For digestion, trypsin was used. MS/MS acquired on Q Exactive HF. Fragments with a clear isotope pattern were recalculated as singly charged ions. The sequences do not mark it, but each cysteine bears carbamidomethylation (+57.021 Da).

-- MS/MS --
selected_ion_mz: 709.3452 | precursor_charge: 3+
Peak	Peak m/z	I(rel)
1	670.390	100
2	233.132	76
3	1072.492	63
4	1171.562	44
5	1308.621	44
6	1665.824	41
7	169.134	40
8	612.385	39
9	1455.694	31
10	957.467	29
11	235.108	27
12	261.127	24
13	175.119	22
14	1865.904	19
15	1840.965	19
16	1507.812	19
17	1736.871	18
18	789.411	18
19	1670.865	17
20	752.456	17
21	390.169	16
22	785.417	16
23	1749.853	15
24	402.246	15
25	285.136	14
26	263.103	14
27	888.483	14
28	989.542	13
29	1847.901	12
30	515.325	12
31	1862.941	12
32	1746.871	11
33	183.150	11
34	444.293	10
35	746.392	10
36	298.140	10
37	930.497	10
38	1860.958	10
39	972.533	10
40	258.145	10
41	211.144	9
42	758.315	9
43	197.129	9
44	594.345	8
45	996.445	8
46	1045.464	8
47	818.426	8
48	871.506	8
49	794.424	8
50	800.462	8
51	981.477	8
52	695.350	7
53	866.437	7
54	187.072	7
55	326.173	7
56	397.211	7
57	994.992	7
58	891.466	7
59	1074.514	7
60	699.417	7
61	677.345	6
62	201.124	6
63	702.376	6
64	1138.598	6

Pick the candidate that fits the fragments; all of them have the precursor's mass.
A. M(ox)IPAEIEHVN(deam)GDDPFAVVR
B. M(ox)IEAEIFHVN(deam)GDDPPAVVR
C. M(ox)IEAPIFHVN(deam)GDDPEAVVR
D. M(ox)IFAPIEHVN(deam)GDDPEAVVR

C = M(ox)IEAPIFHVN(deam)GDDPEAVVR. Count the b and y ions that match: 5 for A, 7 for B, 14 for C and 11 for D.

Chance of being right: 99%
Peaks accounted for: y1+ at 175.119, PI-CO internal at 183.150, b2-CH4SO+ at 197.129, PI internal at 211.144, a2+ at 233.132, b2+ at 261.127, FH internal at 285.136, EAP internal at 298.140, b3-CH4SO+ at 326.173, b3+ at 390.169, b4-CH4SO+ at 397.211, y4+ at 444.293, PIFHV internal at 594.345, y6+ at 670.390, y7+ at 785.417, y9+ at 957.467, y18-NH3++ at 981.477, y10+ at 1072.492, y11+ at 1171.562, y12+ at 1308.621, y13+ at 1455.694, y15+ at 1665.824, y16+ at 1736.871, y17-H2O+ at 1847.901, y17+ at 1865.904